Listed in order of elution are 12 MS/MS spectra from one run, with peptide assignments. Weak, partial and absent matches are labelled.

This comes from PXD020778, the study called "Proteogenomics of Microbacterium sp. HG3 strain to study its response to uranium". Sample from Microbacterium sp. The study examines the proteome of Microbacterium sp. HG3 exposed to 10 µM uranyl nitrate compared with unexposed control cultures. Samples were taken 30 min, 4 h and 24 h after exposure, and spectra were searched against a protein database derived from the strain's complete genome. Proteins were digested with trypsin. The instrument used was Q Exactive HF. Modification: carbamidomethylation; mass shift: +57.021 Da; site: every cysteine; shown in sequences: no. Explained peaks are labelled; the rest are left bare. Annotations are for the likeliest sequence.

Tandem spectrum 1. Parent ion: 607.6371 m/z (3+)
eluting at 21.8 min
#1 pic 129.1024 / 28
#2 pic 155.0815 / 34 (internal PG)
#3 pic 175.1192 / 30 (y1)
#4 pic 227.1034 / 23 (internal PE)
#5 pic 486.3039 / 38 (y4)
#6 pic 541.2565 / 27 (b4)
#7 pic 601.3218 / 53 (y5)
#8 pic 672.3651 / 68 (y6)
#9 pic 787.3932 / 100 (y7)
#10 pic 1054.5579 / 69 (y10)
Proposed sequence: KQHM(+15.99)PEPGLDADLTPR [fairly high]
Formula: C77H125N23O26S

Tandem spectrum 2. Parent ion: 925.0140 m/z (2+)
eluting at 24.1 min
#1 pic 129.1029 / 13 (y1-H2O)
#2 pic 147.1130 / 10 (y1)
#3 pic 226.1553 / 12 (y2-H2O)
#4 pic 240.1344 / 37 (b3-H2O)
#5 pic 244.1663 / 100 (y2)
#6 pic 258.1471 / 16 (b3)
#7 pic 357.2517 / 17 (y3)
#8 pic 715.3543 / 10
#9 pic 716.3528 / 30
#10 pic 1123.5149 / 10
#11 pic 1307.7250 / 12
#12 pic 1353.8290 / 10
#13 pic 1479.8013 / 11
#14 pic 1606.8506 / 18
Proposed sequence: GSIIATGQKEHEQILPK [fairly high]
Formula: C81H137N23O26

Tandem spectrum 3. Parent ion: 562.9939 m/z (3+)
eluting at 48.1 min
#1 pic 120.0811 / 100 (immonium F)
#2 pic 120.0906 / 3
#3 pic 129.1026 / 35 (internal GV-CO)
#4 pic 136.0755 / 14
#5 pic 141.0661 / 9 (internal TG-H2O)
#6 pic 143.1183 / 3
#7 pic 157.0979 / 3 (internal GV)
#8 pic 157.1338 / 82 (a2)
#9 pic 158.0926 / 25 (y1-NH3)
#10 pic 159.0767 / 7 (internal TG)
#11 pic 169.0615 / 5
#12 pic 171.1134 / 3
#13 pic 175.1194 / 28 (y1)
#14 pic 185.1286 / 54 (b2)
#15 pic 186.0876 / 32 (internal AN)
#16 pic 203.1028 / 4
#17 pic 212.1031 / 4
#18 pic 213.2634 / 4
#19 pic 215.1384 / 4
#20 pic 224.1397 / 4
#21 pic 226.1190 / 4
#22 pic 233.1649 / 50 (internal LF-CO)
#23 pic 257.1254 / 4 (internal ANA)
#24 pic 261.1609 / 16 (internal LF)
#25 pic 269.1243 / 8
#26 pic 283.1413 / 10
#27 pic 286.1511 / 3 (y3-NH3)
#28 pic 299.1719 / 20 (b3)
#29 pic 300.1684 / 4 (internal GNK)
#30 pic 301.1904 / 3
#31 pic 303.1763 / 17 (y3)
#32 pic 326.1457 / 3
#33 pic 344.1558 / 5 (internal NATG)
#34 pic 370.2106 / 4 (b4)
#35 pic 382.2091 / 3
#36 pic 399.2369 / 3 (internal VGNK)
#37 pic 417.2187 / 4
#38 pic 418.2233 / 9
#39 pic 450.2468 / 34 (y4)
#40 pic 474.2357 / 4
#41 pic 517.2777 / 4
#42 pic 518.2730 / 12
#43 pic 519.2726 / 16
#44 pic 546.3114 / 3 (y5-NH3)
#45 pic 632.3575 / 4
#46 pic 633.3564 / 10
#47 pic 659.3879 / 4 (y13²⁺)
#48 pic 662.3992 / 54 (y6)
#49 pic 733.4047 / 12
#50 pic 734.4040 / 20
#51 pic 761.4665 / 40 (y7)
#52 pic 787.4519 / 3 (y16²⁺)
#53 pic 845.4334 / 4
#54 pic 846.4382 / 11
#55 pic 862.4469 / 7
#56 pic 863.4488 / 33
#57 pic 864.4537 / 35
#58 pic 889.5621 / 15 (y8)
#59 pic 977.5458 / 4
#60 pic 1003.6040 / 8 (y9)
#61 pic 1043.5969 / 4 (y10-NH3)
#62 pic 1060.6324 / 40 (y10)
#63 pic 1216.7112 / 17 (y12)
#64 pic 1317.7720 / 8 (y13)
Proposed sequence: LANATGVGNKVVLFGAR [high]
Formula: C75H127N23O21

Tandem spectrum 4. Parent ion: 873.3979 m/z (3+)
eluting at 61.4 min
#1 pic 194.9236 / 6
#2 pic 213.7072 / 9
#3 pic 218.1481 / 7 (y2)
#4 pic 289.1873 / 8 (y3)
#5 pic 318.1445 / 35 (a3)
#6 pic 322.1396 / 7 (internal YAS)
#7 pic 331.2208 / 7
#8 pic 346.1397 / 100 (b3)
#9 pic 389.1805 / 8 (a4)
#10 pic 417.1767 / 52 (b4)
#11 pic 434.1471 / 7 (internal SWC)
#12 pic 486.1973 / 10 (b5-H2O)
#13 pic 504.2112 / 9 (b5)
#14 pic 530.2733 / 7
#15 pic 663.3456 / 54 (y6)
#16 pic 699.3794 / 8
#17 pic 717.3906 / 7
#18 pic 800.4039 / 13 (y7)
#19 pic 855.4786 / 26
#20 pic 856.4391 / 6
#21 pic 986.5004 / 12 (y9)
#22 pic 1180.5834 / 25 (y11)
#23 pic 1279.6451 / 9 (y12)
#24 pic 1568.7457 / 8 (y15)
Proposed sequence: (-17.03)-QAYASSWCLSSDVGHSVHPNYAAK [fairly high]
Formula: C115H164N32O37S

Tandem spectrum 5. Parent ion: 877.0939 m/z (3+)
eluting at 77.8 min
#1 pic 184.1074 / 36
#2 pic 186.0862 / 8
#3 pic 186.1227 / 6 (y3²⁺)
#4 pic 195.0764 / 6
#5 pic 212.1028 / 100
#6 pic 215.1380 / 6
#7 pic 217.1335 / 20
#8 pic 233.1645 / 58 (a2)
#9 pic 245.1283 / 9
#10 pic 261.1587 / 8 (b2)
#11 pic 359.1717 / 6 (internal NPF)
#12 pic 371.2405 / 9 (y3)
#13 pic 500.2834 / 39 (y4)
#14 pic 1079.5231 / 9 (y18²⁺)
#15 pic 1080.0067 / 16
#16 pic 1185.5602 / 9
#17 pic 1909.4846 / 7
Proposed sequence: FLPNPFWNEELRGQTGQDEPVR [low]

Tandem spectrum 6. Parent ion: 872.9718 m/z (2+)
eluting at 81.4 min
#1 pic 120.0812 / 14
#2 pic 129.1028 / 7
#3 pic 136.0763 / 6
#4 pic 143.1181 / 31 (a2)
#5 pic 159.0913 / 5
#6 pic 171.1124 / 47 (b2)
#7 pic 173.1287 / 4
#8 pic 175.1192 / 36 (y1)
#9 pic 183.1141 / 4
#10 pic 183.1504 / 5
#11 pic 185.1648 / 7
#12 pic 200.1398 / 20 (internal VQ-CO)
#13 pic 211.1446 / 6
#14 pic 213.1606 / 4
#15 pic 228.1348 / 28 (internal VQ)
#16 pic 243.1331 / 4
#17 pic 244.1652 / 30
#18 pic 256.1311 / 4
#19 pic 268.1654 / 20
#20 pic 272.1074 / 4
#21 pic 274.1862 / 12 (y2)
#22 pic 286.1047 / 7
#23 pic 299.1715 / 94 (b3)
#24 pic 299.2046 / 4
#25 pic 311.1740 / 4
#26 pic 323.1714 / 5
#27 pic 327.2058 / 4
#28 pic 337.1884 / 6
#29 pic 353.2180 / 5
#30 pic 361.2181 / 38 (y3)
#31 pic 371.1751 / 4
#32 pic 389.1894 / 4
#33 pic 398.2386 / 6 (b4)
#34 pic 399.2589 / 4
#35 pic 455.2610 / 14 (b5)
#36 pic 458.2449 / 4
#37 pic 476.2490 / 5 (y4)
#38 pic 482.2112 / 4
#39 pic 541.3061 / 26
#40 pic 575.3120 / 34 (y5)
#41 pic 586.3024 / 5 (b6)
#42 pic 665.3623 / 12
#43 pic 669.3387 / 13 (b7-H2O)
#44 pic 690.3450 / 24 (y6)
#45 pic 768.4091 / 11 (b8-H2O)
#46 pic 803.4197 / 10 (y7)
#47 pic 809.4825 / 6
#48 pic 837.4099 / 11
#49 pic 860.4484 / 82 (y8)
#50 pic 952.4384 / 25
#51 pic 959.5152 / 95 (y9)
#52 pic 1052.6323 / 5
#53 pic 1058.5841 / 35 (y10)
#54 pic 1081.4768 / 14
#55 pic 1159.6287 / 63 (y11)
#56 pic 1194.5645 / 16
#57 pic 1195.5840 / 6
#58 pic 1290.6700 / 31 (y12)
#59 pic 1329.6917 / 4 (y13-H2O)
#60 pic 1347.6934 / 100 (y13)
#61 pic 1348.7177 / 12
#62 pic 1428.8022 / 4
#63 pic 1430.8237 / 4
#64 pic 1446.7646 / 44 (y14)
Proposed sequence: AVQVGMTVVGLDVDSVR [fairly high]
Formula: C74H129N21O25S

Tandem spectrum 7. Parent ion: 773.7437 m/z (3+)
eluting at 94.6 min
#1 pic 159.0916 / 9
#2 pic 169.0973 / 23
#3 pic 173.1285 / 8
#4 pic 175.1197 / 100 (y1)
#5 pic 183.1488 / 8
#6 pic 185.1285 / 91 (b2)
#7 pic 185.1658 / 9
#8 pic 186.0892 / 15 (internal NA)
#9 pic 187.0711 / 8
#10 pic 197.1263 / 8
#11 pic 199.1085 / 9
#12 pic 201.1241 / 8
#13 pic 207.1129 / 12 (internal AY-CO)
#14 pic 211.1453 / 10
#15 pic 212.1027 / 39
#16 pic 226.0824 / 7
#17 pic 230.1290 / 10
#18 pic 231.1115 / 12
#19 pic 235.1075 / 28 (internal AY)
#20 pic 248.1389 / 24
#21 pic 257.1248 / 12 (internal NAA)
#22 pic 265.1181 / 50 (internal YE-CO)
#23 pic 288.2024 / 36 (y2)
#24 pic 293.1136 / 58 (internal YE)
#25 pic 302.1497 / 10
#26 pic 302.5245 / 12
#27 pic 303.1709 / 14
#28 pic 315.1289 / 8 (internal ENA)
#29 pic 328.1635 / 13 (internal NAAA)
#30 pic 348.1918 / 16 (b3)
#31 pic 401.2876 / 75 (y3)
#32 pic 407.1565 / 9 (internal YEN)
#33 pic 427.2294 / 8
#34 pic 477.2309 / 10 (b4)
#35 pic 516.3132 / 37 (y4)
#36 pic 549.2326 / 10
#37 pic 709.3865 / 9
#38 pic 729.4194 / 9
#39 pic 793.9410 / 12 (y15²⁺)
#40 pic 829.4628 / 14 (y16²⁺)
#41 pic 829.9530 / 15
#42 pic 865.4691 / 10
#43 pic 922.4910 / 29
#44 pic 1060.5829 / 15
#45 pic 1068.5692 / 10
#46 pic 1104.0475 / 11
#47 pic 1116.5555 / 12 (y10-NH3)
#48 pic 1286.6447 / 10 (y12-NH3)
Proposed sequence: LAYENAAAVIAVSAGMRDDILR [fairly high]
Formula: C100H167N29O32S

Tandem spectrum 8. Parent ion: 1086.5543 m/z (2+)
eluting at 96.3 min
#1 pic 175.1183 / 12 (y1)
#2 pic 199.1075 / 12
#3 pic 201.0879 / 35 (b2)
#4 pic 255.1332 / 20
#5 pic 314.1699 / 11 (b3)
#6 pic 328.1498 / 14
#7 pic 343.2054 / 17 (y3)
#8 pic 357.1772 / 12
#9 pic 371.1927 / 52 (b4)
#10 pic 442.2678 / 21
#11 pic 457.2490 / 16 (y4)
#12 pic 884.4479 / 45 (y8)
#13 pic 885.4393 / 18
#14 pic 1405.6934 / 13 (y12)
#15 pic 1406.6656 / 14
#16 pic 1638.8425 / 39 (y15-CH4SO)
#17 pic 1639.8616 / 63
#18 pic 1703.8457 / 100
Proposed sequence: AELGVPTVFNM(+15.99)LGPLCNPAR [fairly high]
Formula: C95H154N26O28S2

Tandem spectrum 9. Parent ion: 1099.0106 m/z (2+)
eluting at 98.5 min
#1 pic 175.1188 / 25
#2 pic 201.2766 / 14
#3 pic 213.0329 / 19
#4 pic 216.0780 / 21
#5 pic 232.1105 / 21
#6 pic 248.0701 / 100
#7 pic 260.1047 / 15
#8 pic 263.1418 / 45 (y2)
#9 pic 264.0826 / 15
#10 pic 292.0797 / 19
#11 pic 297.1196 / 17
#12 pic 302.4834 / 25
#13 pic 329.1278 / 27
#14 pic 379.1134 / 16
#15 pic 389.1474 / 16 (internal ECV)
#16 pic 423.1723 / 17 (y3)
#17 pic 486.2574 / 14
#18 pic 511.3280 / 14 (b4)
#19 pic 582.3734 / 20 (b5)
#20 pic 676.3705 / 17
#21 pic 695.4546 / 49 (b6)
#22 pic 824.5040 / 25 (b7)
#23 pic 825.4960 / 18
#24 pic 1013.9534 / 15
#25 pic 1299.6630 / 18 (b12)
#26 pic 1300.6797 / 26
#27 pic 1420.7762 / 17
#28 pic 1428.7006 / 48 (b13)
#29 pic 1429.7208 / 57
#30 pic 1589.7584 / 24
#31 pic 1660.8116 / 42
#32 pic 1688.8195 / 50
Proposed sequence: LRQLALEGTDMAECVSCML [fairly high]
Formula: C89H153N25O31S4

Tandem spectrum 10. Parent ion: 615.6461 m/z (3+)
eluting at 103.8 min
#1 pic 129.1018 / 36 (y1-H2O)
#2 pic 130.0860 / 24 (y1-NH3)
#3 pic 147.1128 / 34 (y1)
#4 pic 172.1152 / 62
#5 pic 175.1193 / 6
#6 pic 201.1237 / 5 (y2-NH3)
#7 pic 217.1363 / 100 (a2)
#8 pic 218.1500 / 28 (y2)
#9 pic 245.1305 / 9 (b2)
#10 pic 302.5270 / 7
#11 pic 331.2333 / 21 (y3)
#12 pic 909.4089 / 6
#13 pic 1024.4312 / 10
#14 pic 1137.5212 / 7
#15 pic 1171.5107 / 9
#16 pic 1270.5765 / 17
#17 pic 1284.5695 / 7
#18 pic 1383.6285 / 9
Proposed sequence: MLDFIRFDDDFVLAK [fairly high]
Formula: C86H129N19O24S

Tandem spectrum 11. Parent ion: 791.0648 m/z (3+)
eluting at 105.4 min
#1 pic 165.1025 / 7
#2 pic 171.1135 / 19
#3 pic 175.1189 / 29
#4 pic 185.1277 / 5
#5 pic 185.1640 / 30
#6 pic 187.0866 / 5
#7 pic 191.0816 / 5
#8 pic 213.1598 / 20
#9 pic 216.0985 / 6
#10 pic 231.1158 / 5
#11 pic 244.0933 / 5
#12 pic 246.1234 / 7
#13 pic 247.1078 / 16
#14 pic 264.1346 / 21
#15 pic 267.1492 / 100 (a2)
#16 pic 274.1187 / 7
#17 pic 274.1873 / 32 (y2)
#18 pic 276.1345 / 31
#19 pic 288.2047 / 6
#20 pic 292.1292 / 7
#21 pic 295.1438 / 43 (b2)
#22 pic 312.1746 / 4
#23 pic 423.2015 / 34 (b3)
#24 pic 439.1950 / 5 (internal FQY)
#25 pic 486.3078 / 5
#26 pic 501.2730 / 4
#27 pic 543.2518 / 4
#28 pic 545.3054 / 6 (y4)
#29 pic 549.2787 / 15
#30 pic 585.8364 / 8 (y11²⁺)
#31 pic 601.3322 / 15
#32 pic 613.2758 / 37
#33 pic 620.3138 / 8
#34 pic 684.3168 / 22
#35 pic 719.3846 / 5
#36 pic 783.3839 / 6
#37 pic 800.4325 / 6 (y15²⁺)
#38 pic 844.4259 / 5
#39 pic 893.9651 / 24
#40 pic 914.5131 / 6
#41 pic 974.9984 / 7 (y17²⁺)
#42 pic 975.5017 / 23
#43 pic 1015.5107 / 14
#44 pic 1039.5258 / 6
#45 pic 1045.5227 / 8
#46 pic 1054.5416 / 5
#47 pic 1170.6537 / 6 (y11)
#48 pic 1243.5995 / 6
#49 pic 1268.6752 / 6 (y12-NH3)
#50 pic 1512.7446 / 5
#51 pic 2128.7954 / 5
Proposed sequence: FFQYWTNVDAELGAALRDRV [fairly high]
Formula: C109H159N29O31

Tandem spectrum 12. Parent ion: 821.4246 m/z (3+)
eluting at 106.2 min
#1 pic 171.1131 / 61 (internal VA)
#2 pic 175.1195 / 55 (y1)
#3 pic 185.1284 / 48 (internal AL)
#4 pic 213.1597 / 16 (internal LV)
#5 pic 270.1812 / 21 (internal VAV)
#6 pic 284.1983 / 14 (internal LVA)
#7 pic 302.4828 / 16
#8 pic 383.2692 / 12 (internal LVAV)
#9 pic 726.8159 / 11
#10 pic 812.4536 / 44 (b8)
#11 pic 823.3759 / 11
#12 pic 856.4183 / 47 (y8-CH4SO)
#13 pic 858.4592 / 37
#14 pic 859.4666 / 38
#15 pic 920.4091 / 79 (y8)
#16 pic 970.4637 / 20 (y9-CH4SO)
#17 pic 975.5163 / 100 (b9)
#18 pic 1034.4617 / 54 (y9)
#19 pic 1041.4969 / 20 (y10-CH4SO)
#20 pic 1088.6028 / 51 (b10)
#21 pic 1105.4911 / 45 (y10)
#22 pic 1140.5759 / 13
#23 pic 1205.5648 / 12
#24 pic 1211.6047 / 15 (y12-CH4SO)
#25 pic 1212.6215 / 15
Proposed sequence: AEIKDALAYLVAVANPADEM(+15.99)SVR [fairly high]
Formula: C107H176N28O36S